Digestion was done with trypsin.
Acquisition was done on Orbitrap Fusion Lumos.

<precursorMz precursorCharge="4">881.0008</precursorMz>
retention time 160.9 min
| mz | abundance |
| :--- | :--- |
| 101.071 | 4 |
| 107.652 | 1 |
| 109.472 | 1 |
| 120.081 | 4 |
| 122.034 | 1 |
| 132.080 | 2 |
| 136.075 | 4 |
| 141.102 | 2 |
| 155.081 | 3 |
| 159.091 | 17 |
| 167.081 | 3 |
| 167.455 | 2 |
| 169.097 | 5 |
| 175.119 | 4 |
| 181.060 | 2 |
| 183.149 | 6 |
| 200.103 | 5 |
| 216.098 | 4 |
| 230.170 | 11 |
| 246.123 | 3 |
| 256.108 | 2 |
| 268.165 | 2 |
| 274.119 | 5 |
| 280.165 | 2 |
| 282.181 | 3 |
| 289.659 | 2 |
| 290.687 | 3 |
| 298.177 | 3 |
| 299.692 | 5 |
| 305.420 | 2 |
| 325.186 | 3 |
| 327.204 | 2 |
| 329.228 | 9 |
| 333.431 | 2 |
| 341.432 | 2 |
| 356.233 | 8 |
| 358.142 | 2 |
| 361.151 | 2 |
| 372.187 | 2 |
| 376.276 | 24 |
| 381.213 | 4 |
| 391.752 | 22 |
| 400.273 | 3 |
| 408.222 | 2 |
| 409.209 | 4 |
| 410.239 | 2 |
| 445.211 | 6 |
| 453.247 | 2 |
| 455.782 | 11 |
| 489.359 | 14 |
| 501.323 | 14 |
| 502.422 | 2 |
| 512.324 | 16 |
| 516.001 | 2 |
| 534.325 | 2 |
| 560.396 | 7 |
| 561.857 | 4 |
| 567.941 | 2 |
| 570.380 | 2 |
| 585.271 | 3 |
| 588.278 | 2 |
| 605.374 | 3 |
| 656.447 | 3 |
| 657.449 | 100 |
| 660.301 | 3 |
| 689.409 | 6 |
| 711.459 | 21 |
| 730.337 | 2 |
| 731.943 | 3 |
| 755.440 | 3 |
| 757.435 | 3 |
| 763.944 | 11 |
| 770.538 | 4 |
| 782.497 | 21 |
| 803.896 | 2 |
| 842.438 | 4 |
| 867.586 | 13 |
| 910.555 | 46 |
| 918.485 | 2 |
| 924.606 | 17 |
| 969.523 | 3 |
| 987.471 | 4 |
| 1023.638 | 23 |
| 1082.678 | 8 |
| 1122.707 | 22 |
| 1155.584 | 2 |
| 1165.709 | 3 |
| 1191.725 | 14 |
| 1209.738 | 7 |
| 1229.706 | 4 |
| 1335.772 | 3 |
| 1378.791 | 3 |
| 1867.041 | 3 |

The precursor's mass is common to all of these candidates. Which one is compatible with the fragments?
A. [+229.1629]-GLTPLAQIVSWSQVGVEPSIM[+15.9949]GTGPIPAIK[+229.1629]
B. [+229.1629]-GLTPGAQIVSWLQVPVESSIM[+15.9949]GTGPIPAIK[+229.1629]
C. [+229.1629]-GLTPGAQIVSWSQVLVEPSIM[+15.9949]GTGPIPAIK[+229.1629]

A, namely [+229.1629]-GLTPLAQIVSWSQVGVEPSIM[+15.9949]GTGPIPAIK[+229.1629]. b and y ions matched in the spectrum: 19 for A, 12 for B and 13 for C.

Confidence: high, 99%
Annotated peaks: y1 +K[+229.1629] (376.28), y2 +I (489.36), y3 +A (560.40), y4 +P (657.45), y4²⁺ (329.23), y5 +I (770.54), y6 +P (867.59), y7 +G (924.61), y9 +GT (1082.68), y10 +M[+15.9949] (1229.71), y13²⁺ +PSI (763.94), b2 +[+229.1629]-GL (400.27), b3 +T (501.32), b5 +PL (711.46), b6 +A (782.50), b7 +Q (910.56), b8 +I (1023.64), b9 +V (1122.71), b10 +S (1209.74), y10-CH4SO (1165.71), y13-CH4SO²⁺ (731.94), b10-H2O (1191.73), b11-NH3 (1378.79), int PA-CO (141.10), int GP (155.08), int PA (169.10), int AQ (200.10), int SQ (216.10), int SW-CO (246.12), int SW-H2O (256.11), int GPI (268.17), int SW (274.12), int PSI-H2O (280.17), int PLA (282.18), int PSI (298.18), int SWS (361.15), int SQVG (372.19), int PLAQ (410.24), int PSIM[+15.9949] (445.21), imm. Q (101.07), imm. W (159.09), whole tag (230.17)